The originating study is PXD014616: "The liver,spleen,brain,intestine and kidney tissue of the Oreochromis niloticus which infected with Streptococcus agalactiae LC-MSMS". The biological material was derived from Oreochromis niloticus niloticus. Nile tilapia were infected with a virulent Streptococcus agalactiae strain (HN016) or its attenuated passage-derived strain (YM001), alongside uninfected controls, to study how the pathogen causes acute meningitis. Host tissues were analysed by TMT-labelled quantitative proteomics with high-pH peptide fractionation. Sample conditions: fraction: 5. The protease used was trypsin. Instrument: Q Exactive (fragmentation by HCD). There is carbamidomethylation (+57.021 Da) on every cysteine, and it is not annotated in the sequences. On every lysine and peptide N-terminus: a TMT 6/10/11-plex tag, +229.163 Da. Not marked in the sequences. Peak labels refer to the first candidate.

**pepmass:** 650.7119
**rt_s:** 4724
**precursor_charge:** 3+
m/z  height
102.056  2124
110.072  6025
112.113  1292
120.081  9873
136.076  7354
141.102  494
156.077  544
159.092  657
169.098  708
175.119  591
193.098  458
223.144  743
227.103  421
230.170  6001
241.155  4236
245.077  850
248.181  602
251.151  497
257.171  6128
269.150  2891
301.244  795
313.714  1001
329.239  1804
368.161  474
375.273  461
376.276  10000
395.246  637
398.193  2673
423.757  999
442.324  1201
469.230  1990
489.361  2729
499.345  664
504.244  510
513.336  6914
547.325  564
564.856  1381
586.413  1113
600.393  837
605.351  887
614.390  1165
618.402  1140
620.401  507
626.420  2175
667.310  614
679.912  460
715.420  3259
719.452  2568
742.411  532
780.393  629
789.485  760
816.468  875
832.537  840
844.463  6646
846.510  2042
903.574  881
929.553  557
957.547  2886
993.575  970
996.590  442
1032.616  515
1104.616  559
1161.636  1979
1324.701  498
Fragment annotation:
y(1) +K: 376.276
y(2) +H: 513.336
y(2) 2+: 257.171
y(3) +L: 626.420
y(3) 2+: 313.714
y(4) +Y: 789.485
y(4) 2+: 395.246
y(5) +G: 846.510
y(5) 2+: 423.757
y(6) +F: 993.575
b(1) +V: 329.239
b(2) +L: 442.324
b(3) +G: 499.345
b(4) +T: 600.393
b(5) +D: 715.420
b(6) +E: 844.463
b(7) +L: 957.547
b(8) +F: 1104.616
b(9) +G: 1161.636
b(10) +Y: 1324.701
a(1): 301.244
a(6): 816.468
a(7): 929.553
internal-DE: 245.077
internal-LH: 251.151
internal-FGY: 368.161
E immonium: 102.056
H immonium: 110.072
F immonium: 120.081
Y immonium: 136.076
tag ion: 230.170
Ranking:
1) VLGTDELFGYLHK (almost certain, 99%)
Mass error: +5.7 ppm | Matched intensity: 71% | Bonds covered: 12 of 12 | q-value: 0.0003 | From protein: non-specific serine/threonine protein kinase (CSNK2A2, A0A669F6G8) | Organism: Oreochromis niloticus | Neutral mass: 1949.114 Da | Residues whose order the peaks leave open: none